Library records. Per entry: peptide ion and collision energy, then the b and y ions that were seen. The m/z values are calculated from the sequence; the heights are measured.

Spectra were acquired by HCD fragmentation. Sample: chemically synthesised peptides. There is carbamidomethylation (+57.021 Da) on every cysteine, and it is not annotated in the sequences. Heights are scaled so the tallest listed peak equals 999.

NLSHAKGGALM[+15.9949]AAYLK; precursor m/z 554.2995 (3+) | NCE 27
147.113;138 "y1"
228.134;237 "b2"
260.197;61 "y2"
283.171;5 "y5²⁺"
315.166;42 "b3"
326.182;5 "b6²⁺"
356.689;27 "y6²⁺"
413.231;57 "y7²⁺"
418.722;25 "b9²⁺"
423.260;42 "y3"
448.749;5 "y8²⁺"
452.225;15 "b4"
475.264;77 "b10²⁺"
477.260;6 "y9²⁺"
494.297;54 "y4"
505.771;7 "y10²⁺"
523.262;31 "b5"
565.334;133 "y5"
569.818;43 "y11²⁺"
584.301;51 "b12²⁺"
605.337;158 "y12²⁺"
619.819;135 "b13²⁺"
651.357;22 "b6"
673.866;287 "y13²⁺"
701.351;104 "b14²⁺"
708.379;35 "b7"
712.370;148 "y6"
717.382;999 "y14²⁺"
757.893;34 "b15²⁺"
765.400;13 "b8"
773.924;30 "y15²⁺"
825.454;33 "y7"
836.437;36 "b9"
949.521;16 "b10"
953.512;11 "y9"
1010.534;53 "y10"
1138.629;22 "y11"
1209.666;16 "y12"

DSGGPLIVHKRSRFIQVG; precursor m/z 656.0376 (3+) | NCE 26
175.108;39 "y2"
203.066;197 "b2"
260.088;36 "b3"
317.109;163 "b4"
414.162;15 "b5"
481.780;16 "y8²⁺"
527.246;29 "b6"
545.828;28 "y9²⁺"
563.319;12 "y5"
614.357;109 "y10²⁺"
624.346;23 "b12²⁺"
640.330;32 "b7"
663.891;374 "y11²⁺"
720.433;324 "y12²⁺"
776.975;190 "y13²⁺"
825.502;839 "y14²⁺"
854.012;289 "y15²⁺"
876.457;12 "b9"
882.523;999 "y16²⁺"
896.502;46 "b16²⁺"
926.039;31 "y17²⁺"

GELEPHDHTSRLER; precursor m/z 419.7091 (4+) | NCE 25
175.119;43 "y1"
187.071;176 "b2"
384.195;119 "y9³⁺"
416.546;999 "y10³⁺"
449.746;100 "y7²⁺"
459.560;47 "y11³⁺"
497.255;365 "y12³⁺"
507.260;84 "y8²⁺"
575.789;77 "y9²⁺"
624.316;513 "y10²⁺"
688.837;44 "y11²⁺"